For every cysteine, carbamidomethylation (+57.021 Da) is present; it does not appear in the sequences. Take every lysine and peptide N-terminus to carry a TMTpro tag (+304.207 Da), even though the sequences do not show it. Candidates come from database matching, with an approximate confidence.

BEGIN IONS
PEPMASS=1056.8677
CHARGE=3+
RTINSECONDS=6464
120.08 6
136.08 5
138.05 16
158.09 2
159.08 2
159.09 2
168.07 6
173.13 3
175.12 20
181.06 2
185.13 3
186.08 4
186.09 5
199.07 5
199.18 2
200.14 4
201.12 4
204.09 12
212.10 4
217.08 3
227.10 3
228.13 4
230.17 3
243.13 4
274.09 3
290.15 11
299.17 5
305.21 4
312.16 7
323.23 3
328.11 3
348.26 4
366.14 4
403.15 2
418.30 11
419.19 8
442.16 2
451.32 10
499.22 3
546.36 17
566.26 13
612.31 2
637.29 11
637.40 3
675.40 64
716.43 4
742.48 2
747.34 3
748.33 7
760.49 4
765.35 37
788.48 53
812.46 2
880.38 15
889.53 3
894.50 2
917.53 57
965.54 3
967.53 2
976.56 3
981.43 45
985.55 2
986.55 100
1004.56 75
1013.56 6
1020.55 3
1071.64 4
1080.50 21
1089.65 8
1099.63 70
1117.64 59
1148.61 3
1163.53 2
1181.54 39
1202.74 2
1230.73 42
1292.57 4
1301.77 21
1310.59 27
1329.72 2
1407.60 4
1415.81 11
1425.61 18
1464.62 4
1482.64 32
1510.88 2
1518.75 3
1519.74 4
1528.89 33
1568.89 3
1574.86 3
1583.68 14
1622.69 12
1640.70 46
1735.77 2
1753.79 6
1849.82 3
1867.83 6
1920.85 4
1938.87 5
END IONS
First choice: LQELESLIANLGTGDETVTDQAFEDR (secure)
Molecular formula: C129[13C]7H219N33[15N]2O51; Calculated mass: 3167.5795 Da; Precursor mass error: +0.6 ppm; Intensity explained: 88%; Backbone bonds with an ion: 25 of 25; Protein match: Laminin subunit gamma-1 (Lamc1, F1MAA7); Protein's organism: Rattus norvegicus; Measured neutral mass: 3167.581 Da; Residues the ladder does not order: none
Ion assignments: [(120.08, "immonium F"), (158.09, "y1-17"), (159.08, "internal-GT"), (173.13, "internal-SL-28"), (175.12, "y1"), (185.13, "internal-IA"), (186.09, "internal-AN"), (199.07, "internal-ES-18"), (200.14, "internal-NL-28"), (201.12, "internal-SL"), (217.08, "internal-ES"), (228.13, "internal-NL"), (243.13, "internal-EL"), (290.15, "y2"), (299.17, "internal-IAN"), (305.21, "intact tag"), (403.15, "internal-TGDE"), (418.30, "b1"), (419.19, "y3"), (546.36, "b2"), (566.26, "y4"), (637.29, "y5"), (675.40, "b3"), (747.34, "y6-18"), (748.33, "y6-17"), (760.49, "a4"), (765.35, "y6"), (788.48, "b4"), (880.38, "y7"), (889.53, "a5"), (917.53, "b5"), (976.56, "a6"), (981.43, "y8"), (986.55, "b6-18"), (1004.56, "b6"), (1080.50, "y9"), (1089.65, "a7"), (1099.63, "b7-18"), (1117.64, "b7"), (1163.53, "y10-18"), (1181.54, "y10"), (1202.74, "a8"), (1230.73, "b8"), (1292.57, "y11-18"), (1301.77, "b9"), (1310.59, "y11"), (1407.60, "y12-18"), (1415.81, "b10"), (1425.61, "y12"), (1464.62, "y13-18"), (1482.64, "y13"), (1510.88, "b11-18"), (1528.89, "b11"), (1568.89, "b12-17"), (1583.68, "y14"), (1622.69, "y15-18"), (1640.70, "y15"), (1735.77, "y16-18"), (1753.79, "y16"), (1849.82, "y17-18"), (1867.83, "y17"), (1920.85, "y18-18"), (1938.87, "y18")]

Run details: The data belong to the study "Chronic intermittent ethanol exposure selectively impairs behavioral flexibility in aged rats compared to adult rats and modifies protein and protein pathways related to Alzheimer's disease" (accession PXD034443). The origin of the sample is Rattus norvegicus. Sample details: material: hippocampus; time: young adult (8 weeks old at start); tmt mix: ethanol gavage and water gavage rats; fraction: 1. The proteins were cleaved with trypsin. Run on Q Exactive HF.